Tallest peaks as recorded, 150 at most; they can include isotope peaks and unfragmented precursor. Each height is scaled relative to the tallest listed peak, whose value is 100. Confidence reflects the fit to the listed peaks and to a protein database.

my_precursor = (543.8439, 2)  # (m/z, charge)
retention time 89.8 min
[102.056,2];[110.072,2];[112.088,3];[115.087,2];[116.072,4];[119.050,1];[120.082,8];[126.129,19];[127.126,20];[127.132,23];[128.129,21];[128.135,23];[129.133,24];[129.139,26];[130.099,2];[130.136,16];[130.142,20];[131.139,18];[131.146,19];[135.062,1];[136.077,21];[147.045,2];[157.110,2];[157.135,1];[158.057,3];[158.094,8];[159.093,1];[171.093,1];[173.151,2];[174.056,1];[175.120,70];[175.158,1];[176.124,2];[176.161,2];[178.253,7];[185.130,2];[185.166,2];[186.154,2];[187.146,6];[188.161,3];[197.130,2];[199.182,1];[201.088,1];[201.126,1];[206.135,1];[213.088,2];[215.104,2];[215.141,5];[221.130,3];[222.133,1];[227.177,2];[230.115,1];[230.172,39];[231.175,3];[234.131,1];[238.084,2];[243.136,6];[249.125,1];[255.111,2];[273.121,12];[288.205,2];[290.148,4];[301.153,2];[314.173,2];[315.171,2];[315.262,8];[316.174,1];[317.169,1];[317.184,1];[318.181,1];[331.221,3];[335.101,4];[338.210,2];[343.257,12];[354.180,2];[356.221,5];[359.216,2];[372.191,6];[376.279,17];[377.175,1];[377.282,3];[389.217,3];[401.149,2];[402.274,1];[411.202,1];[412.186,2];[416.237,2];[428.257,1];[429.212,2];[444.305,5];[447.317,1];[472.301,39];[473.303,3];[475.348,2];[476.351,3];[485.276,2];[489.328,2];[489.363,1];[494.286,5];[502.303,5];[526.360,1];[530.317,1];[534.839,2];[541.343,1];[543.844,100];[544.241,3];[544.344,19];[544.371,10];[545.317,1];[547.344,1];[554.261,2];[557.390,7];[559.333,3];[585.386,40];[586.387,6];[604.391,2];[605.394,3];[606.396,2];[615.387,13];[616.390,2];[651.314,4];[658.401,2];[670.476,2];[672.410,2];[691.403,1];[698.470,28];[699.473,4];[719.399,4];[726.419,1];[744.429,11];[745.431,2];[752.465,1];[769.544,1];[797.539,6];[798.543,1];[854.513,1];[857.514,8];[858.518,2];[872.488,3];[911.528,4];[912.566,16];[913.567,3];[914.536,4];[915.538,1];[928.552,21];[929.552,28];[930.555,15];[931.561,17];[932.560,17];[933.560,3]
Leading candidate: [TMT6plex]-LEIIVDR [high, 99%]
Chemical formula: C46[13C]4H88N11[15N]O14; Mass error: +7.8 ppm; Share of listed intensity explained: 69%; Backbone bonds with an ion: 6 of 6; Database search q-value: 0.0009; Source protein: Elongation factor G (fusA, B8G1W3); Specificity: one end was not made by the enzyme
What each peak is:
| m/z | ion |
|---|---|
| 102.056 | immonium E |
| 112.088 | immonium R-NH3 |
| 126.129 | tag reporter |
| 127.126 | tag reporter |
| 127.132 | tag reporter |
| 128.129 | tag reporter |
| 128.135 | tag reporter |
| 129.133 | tag reporter |
| 129.139 | tag reporter |
| 130.136 | tag reporter |
| 130.142 | tag reporter |
| 131.139 | tag reporter |
| 131.146 | tag reporter |
| 157.110 | y1-H2O |
| 158.094 | y1-NH3 |
| 175.120 | y1 |
| 176.124 | y1+i |
| 199.182 | int(II-CO) |
| 215.104 | int(VD) |
| 215.141 | int(EI-CO) |
| 227.177 | int(II) |
| 230.172 | cleaved tag |
| 231.175 | cleaved tag+i |
| 243.136 | int(EI) |
| 273.121 | y2-NH3 |
| 290.148 | y2 |
| 315.262 | a1 |
| 338.210 | int(EII-H2O) |
| 343.257 | b1 |
| 356.221 | int(EII) |
| 372.191 | y3-NH3 |
| 389.217 | y3 |
| 444.305 | a2 |
| 472.301 | b2 |
| 473.303 | b2+i |
| 485.276 | y4-NH3 |
| 502.303 | y4 |
| 534.839 | prec-H2O^2 |
| 543.844 | prec^2 |
| 544.344 | prec^2+i |
| 557.390 | a3 |
| 585.386 | b3 |
| 586.387 | b3+i |
| 615.387 | y5 |
| 616.390 | y5+i |
| 670.476 | a4 |
| 698.470 | b4 |
| 699.473 | b4+i |
| 726.419 | y6-H2O |
| 744.429 | y6 |
| 745.431 | y6+i |
| 769.544 | a5 |
| 797.539 | b5 |
| 798.543 | b5+i |
| 912.566 | b6 |
| 913.567 | b6+i |

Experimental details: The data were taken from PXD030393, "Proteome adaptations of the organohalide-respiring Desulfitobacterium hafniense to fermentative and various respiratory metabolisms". Derived from Desulfitobacterium hafniense DCB-2. The proteins underwent trypsin digestion. Acquisition: HCD on Orbitrap Fusion Lumos.